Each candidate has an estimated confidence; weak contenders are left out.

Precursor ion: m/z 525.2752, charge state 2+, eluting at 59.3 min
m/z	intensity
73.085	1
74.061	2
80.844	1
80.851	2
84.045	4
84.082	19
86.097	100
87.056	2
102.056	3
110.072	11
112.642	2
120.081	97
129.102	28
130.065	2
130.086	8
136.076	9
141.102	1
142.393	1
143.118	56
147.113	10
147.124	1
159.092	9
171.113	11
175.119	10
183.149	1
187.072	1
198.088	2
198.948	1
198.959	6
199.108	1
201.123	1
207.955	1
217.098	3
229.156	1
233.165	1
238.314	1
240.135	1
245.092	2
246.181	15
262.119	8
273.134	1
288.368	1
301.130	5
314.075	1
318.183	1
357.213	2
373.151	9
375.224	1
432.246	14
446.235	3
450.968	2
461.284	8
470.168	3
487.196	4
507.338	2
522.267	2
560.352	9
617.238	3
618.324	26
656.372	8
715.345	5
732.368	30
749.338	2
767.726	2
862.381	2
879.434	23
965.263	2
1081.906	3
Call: GLFNWGEVK
Assignment confidence: 0.99
Calculated monoisotopic mass: 1048.5342 Da
Explained intensity: 81%
Bonds covered: 7 of 8
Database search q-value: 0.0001
Protein match: Fatty acid desaturase, putative (A0A3Q0KLZ3)
Residues: 4-12
Precursor neutral mass: 1048.536 Da
Order not fixed by the main ion series: G1-L2
Fragment ions: 86.10 is imm. L/I | 120.08 is imm. F | 143.12 is a2 | 732.37 is y6 | 129.10 is y1-H2O | 618.32 is y5 | 879.43 is y7 | 84.08 is imm. K-NH3 | 246.18 is y2 | 432.25 is y4 | 171.11 is b2 | 147.11 is y1 | 159.09 is imm. W | 373.15 is internal WGE | 262.12 is internal FN | 130.09 is y1-NH3 | 715.35 is y6-NH3 | 301.13 is internal NW | 84.05 is imm. E-H2O | 487.20 is internal NWGE | 102.06 is imm. E | 357.21 is y3-H2O | 87.06 is imm. N | 273.13 is internal NW-CO | 375.22 is y3 | 187.07 is internal GE | 318.18 is b3 | 229.16 is y2-NH3

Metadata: The sample was prepared from Schistosoma mansoni. Sample conditions: material: esophageal fragment; time: adult, 45 days after mouse infection. Digestion protease: trypsin.